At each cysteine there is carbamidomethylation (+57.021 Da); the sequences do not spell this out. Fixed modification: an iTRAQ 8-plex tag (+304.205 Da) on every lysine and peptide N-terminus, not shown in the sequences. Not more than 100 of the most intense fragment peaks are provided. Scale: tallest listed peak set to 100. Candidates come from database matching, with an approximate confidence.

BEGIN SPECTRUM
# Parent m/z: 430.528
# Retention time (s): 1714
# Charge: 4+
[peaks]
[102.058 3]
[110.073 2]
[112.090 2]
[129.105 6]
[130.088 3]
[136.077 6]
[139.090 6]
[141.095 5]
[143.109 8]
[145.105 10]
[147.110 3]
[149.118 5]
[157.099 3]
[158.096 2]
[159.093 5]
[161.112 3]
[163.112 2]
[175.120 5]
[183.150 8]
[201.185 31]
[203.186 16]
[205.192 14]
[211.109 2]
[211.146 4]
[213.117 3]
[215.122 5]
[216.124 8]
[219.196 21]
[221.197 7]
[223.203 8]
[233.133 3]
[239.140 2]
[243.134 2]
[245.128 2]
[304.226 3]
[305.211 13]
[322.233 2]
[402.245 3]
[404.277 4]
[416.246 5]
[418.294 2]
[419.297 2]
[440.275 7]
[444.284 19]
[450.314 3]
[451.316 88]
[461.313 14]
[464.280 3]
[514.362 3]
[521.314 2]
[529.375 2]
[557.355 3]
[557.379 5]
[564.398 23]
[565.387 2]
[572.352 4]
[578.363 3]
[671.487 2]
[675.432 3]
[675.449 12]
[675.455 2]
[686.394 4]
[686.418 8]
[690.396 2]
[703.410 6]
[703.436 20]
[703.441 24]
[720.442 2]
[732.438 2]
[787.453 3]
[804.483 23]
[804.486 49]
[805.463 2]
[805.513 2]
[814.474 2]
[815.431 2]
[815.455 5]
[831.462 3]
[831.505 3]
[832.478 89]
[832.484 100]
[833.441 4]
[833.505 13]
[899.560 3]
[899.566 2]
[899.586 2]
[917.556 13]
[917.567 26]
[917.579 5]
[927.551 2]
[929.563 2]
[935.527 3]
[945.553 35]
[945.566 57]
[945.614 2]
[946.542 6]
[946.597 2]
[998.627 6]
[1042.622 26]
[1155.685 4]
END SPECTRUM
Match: RLEEIPLIK
Reliability: confident
Modified residues: only the fixed ones
Calculated monoisotopic mass: 1718.0916 Da
Protein match: Eukaryotic translation initiation factor 3 subunit A (EIF3A, A0ABI7WQT7)
Protein positions: 703-711
Taxon: Felis catus
Residues the ladder does not order: L2-E3
Labelled peaks:
451.316	y1
564.398	y2
461.313	b1
703.441	b3
832.484	b4
945.566	b5
1042.622	b6
1155.685	b7
578.363	b7(2+)
557.379	b2-NH3
686.418	b3-NH3
814.474	b4-H2O
815.455	b4-NH3
927.551	b5-H2O
464.280	b5-H2O(2+)
675.449	a3
804.486	a4
917.567	a5
305.211	tag ion

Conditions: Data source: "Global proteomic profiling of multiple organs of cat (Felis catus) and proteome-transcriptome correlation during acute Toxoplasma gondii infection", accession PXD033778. Biological source: Felis catus. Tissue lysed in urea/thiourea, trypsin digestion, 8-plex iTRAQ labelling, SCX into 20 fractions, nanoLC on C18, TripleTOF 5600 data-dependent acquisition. The proteins were cleaved with trypsin. MS used: TripleTOF 5600.